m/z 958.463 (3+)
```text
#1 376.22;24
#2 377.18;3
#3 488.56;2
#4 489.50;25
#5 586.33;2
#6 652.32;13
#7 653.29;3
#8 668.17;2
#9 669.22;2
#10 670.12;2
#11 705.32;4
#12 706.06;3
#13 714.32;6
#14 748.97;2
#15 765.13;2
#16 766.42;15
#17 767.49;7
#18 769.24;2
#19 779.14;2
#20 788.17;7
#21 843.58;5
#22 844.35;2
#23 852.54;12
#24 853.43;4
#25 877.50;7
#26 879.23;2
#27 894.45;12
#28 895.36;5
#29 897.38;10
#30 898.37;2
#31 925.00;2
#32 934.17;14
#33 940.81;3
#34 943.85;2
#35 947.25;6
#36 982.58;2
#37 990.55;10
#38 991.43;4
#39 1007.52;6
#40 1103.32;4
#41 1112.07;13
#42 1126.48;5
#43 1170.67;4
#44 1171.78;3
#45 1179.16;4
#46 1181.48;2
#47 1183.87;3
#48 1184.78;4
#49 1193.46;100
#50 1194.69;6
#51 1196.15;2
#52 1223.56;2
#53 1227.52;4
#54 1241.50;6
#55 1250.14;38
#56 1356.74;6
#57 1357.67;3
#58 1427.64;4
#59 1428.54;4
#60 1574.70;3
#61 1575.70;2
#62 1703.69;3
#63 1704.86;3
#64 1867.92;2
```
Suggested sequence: [TMT6plex]-DYC[Carbamidomethyl]TQDNTEAFEYLQNYIK[TMT6plex]
Probability correct: 99%
Next best: none close
Theoretical neutral mass: 2872.3631 Da
Matched intensity: 70%
Cleavages seen: 15 of 18
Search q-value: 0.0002
Protein match: 40S ribosomal protein S12 (PAPYR_5805, A0ABQ8UL29)
Position in protein: 370-388
Species: Paratrimastix pyriformis
Measured neutral mass: 2872.367 Da
Residues the ladder does not order: D1-C3, D6-N7
Assignments:
* 376.22 = y1
* 377.18 = y1 isotope
* 489.50 = y2
* 652.32 = y3
* 653.29 = y3 isotope
* 668.17 = b3
* 705.32 = b10-H2O++
* 714.32 = b10++
* 766.42 = y4
* 767.49 = y4 isotope
* 769.24 = b4
* 852.54 = b12++
* 877.50 = y5-NH3
* 894.45 = y5
* 895.36 = y5 isotope
* 897.38 = b5
* 898.37 = b5 isotope
* 934.17 = b13++
* 990.55 = b14++ or y6-NH3
* 1007.52 = y6
* 1126.48 = b7
* 1170.67 = y7
* 1171.78 = y7 isotope
* 1193.46 = b17++
* 1227.52 = b8
* 1356.74 = b9
* 1357.67 = b9 isotope
* 1427.64 = b10
* 1428.54 = b10 isotope
* 1574.70 = b11
* 1575.70 = b11 isotope
* 1703.69 = b12
* 1704.86 = b12 isotope

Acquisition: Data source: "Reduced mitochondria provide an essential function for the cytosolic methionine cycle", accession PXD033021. This sample is of Paratrimastix pyriformis origin. Experimental condition: material: cells; tmt channels: differential centrifugation subcellular fractions (LOPIT). enzyme=trypsin. Instrument: Orbitrap Fusion, CID. Fragment m/z values are accurate only to about 0.5.